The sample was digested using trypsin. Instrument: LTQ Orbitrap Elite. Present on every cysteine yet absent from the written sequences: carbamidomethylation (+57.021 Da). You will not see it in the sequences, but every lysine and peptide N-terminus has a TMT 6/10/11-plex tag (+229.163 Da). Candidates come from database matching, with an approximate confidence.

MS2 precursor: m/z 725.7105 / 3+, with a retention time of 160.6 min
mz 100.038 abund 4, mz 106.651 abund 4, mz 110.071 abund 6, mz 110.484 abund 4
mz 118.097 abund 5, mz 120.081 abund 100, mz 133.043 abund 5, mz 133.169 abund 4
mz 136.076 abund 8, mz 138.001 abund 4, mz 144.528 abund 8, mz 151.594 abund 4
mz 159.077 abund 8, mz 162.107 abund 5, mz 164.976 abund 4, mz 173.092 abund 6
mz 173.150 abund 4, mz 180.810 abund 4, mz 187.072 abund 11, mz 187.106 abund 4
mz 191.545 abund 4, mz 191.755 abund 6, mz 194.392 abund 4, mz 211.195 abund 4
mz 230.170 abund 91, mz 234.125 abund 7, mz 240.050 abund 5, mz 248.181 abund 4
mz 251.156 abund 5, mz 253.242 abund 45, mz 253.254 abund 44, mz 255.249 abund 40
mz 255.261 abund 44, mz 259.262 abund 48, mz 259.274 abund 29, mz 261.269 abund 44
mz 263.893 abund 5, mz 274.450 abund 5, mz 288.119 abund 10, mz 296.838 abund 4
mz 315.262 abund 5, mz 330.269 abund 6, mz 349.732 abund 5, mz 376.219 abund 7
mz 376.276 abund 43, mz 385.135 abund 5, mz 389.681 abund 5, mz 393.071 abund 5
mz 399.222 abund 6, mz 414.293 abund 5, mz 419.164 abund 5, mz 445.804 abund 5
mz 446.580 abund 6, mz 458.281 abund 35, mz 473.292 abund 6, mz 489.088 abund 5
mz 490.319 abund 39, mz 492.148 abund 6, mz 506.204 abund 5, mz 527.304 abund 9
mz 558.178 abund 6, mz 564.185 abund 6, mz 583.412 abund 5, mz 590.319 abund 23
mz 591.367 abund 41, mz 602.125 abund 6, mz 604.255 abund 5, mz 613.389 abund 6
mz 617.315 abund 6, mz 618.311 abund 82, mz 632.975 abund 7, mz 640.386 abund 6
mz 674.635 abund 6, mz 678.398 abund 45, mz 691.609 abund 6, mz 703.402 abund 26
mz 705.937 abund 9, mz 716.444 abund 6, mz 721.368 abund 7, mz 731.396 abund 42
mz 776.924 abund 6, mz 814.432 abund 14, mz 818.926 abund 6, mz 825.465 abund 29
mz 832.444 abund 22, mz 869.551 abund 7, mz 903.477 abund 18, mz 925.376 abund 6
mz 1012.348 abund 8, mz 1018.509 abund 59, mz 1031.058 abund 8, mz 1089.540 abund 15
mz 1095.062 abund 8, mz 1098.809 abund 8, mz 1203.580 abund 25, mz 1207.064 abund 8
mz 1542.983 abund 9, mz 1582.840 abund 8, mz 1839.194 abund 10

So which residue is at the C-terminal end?
K, that is, lysine.

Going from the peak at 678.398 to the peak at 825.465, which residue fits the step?
Peak-to-peak difference 147.067; matches phenylalanine (F), residue mass 147.068.

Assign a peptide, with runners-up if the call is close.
{"LDCITADANFFSTNK": "99%"}

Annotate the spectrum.
Imm-F = 120.081 | Imm-C(cam) = 133.043 | int. AD-CO = 159.077 | int. TA = 173.092 | int. AD = 187.072 | tag ion = 230.170 | int. TAD = 288.119 | a1 = 315.262 | y1 = 376.276 | b2 = 458.281 | y2-NH3 = 473.292 | y2 = 490.319 | a3 = 590.319 | y3 = 591.367 | b3 = 618.311 | y4 = 678.398 | a4 = 703.402 | b4 = 731.396 | b5-H2O = 814.432 | y5 = 825.465 | b5 = 832.444 | b6 = 903.477 | b7 = 1018.509 | b8 = 1089.540 | b9 = 1203.580

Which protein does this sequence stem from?
(S)-coclaurine N-methyltransferase (MGAL_10B022977, A0A8B6BJD2), residues 160 to 174.

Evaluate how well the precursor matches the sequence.
Calculation gives m/z 725.7101, hence an error of +0.6 ppm.